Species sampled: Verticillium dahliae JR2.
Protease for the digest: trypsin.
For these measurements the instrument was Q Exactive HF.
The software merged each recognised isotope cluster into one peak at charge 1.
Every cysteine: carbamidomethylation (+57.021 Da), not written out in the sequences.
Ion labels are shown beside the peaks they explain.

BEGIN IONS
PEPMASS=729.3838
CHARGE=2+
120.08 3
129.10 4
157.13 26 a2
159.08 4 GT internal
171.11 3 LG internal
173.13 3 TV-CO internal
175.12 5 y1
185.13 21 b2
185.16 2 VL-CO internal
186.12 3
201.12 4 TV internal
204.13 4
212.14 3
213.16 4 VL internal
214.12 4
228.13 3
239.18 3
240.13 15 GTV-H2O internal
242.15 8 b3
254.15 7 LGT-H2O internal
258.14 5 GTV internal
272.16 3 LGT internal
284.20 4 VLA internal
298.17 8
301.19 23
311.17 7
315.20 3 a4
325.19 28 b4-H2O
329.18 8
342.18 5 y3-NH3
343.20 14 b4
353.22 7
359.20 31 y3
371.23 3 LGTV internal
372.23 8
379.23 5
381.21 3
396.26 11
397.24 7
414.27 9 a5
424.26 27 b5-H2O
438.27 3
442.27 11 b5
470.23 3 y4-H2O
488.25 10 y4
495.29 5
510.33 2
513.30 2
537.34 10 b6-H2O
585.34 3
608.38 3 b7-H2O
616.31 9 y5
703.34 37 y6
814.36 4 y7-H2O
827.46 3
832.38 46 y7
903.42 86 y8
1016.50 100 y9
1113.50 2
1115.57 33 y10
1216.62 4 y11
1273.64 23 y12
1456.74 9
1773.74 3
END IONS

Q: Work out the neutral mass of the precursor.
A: 1456.753 Da = 2 × (m/z − 1.00728).

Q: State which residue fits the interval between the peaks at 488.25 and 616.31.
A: A difference of 128.06 is observed; it matches glutamine (Q), residue mass 128.06.

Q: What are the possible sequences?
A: ALGTVLAESQEPSR, confident, 99%

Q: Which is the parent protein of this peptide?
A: NAD-specific glutamate dehydrogenase (VDGE_05703, A0A444S7R6), residues 52 to 65; it is shared, with other genes numbering 1.

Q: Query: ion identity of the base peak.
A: The signal at m/z 1016.50 corresponds to y9, namely the last 9 residues (LAESQEPSR), charge 1+.

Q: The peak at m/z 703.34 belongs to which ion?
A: At m/z 703.34: y6, corresponding to the last 6 residues (SQEPSR), charge 1+.

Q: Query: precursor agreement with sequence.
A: Error +0.6 ppm vs. calculated m/z 729.3834.